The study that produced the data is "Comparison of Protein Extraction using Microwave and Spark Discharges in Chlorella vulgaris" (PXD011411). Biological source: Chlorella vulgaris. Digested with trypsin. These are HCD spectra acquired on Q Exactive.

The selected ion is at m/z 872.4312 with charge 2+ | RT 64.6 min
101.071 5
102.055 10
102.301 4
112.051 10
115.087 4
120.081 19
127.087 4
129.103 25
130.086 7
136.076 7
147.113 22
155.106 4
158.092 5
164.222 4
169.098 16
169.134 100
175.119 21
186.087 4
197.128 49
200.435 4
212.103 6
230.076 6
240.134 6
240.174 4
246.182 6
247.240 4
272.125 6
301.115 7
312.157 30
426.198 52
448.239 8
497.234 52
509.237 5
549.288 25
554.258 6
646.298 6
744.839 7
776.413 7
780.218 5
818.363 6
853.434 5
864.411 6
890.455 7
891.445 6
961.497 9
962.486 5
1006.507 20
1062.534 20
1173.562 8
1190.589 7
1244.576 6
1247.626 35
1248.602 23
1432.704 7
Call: (+26)-AVDNAGQTANNITSDVK
Probability: 90%
Other possibilities: nothing close
Calculated mass: 1742.8435 Da
Organism: Chlorella vulgaris
Explained peaks: 147.113 [y1], 246.182 [y2], 448.239 [y4], 549.288 [y5], 776.413 [y7], 890.455 [y8], 961.497 [y9], 1062.534 [y10], 1190.589 [y11], 1247.626 [y12], 1432.704 [y14], 197.128 [b2], 312.157 [b3], 426.198 [b4], 497.234 [b5], 554.258 [b6], 129.103 [y1-H2O], 130.086 [y1-NH3], 1173.562 [y11-NH3], 169.134 [a2], 158.092 [int(NA-CO)], 186.087 [int(NA)], 230.076 [int(DN)], 301.115 [int(DNA)], 101.071 [imm Q]